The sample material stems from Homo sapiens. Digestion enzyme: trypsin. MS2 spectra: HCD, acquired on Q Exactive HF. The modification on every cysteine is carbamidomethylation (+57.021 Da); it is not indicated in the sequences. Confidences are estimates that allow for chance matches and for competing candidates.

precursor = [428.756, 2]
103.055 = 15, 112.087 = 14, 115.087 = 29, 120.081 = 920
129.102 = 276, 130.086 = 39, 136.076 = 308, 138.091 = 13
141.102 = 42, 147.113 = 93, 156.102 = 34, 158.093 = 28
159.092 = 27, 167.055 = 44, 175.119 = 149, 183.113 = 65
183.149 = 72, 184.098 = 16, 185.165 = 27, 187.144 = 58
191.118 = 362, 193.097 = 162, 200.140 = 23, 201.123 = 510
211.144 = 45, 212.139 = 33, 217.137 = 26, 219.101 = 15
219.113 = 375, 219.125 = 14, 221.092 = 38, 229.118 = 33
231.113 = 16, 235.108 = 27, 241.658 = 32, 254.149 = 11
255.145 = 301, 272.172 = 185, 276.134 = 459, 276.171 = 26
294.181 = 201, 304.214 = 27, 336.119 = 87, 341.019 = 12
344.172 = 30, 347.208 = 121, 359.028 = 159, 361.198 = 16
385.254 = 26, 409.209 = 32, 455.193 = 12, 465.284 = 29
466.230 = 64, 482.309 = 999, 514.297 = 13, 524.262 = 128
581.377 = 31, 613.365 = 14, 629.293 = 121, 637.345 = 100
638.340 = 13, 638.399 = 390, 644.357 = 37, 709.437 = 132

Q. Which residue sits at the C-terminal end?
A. Arginine, symbol R.

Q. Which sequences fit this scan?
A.
1. FAGVPIPR 0.99

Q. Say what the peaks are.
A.
482.309 y4
120.081 imm. F
276.134 b3
638.399 y6
219.113 b2
191.118 a2
255.145 y2-NH3
272.172 y2
175.119 y1
709.437 y7
183.149 int. PI-CO
211.144 int. PI
241.658 y4++
581.377 y5
465.284 y4-NH3
158.093 y1-NH3
385.254 y3
112.087 imm. R-NH3
254.149 int. GVP

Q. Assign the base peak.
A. Peak at m/z 482.309, assigned y4: the last 4 residues (PIPR), charge 1+.

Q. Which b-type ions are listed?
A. b2 and b3.

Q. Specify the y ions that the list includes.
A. y1, y2, y3, y4, y5, y6 and y7.